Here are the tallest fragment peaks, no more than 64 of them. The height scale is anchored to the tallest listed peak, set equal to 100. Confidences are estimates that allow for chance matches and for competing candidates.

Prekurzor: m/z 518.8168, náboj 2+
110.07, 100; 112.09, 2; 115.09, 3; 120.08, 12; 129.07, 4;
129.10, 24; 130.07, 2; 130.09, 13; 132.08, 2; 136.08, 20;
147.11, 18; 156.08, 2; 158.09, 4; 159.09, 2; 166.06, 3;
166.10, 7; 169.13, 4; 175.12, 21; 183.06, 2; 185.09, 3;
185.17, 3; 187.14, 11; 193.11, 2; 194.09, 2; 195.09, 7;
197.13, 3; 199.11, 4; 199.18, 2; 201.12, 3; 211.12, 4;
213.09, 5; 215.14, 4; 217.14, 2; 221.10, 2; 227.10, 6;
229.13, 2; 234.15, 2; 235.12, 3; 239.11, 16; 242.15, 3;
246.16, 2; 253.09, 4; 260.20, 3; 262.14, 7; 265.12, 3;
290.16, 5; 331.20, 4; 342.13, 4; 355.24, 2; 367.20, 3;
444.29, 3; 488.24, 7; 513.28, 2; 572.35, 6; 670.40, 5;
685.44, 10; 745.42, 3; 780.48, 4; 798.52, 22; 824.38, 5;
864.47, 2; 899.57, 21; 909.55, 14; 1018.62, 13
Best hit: HTLLQVVAR
Estimated probability: 0.99
Elemental formula: C46H81N15O12; Theoretical neutral mass: 1035.6189 Da; Explained intensity: 49%; Order not fixed by the main ion series: none
Fragment annotation: immonium H = 110.07, immonium R-NH3 = 112.09, y1-NH3 = 158.09, y1 = 175.12, internal-TL-CO = 187.14, internal-TL-H2O = 197.13, a2 = 211.12, internal-TL = 215.14, b2-H2O = 221.10, y2-NH3 = 229.13, b2 = 239.11, internal-LQ = 242.15, y2 = 246.16, internal-LLQ = 355.24, y4 = 444.29, y5 = 572.35, y6 = 685.44, y7 = 798.52, y8 = 899.57

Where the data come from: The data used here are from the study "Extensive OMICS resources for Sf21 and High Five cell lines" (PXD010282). Species in the dataset: Spodoptera frugiperda and Trichoplusia ni. The sample: strain: Sf21; material: cells; extract: tryptic peptides, high pH reversed-phase prefractionated; method: MaxQuant Andromeda peak list, HCD FTMS. Peptides were generated by digestion with trypsin. These are deconvoluted peaks, so an ion of higher charge, the precursor included, can appear at its 1+ m/z.